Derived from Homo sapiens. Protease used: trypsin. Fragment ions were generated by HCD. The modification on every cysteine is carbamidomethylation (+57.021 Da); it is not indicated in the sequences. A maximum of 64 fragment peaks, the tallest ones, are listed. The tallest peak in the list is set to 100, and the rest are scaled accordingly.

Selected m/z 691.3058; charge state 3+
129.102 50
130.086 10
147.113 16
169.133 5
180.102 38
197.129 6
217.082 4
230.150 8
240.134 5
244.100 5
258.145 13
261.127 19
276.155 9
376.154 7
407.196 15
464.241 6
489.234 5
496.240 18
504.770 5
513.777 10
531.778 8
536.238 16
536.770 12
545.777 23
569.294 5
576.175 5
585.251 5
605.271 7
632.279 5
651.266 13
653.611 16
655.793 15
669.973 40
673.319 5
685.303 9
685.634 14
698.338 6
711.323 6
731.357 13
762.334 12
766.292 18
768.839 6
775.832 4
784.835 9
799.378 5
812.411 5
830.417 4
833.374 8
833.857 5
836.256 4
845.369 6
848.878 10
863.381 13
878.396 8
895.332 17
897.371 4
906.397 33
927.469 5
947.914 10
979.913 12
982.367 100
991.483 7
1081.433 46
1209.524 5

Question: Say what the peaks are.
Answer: 129.102: y1-H2O, 130.086: y1-NH3, 147.113: y1, 197.129: b2-CH4SO, 217.082: int. SE, 230.150: int. TK, 258.145: y2-H2O, 261.127: b2, 276.155: y2, 376.154: b3, 407.196: y3, 496.240: b8++, 536.238: y4, 536.770: b9-H2O++, 545.777: b9++, 569.294: b5-CH4SO, 605.271: y10++, 651.266: y5, 653.611: y16+++, 655.793: y11++, 669.973: precursor-CH4SO+++, 685.303: precursor-H2O+++, 685.634: precursor-NH3+++, 698.338: b6-CH4SO, 711.323: b12++, 762.334: b6, 766.292: y6, 768.839: b13++, 775.832: y13-H2O++, 784.835: y13++, 799.378: b7-CH4SO, 845.369: b7-H2O, 848.878: y14++, 863.381: b7, 895.332: y7, 906.397: y15++, 947.914: y16-CH4SO++, 979.913: y16++, 982.367: y8, 991.483: b8, 1081.433: y9, 1209.524: y10

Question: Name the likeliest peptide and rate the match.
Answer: IM(ox)DKEETKVSEDDEMEK - 99%